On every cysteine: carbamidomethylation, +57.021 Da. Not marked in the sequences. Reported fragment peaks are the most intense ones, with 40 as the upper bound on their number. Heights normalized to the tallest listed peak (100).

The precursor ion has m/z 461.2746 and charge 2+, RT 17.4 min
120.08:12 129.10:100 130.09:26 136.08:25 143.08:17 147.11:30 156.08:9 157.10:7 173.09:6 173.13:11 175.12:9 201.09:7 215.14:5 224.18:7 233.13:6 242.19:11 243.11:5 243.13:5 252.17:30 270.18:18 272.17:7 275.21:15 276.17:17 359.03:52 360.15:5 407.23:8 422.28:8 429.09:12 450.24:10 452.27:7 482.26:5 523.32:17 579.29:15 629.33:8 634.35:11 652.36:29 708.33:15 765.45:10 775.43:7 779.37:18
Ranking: {"(+27.99)-KLETFKK": "strong"}
Mass error: +1.7 ppm; Residues the ladder does not order: none
Fragment ions: imm F 120.08, a1 129.10, y1-NH3 130.09, y1 147.11, b1 157.10, LE-CO internal 215.14, a2 242.19, LE internal 243.13, b2-H2O 252.17, b2 270.18, y2 275.21, FK internal 276.17, y3 422.28, p-H2O^2 452.27, b4-H2O 482.26, y4 523.32, b5-H2O 629.33, y5-H2O 634.35, y5 652.36, y6 765.45, b6 775.43

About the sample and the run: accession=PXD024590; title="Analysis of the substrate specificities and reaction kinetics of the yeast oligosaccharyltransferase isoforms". Sample from Saccharomyces cerevisiae. Sample conditions: strain: BY4742 derivative; material: purified oligosaccharyltransferase complex; genotype: OST3 complex only (ost6 deletion, OST3 overexpression, OST4-1D4 tag); extract: tryptic peptides, EndoH deglycosylated. The protein sample was treated with trypsin for digestion. The peptide ions were fragmented by HCD; the mass spectrometer was Q Exactive.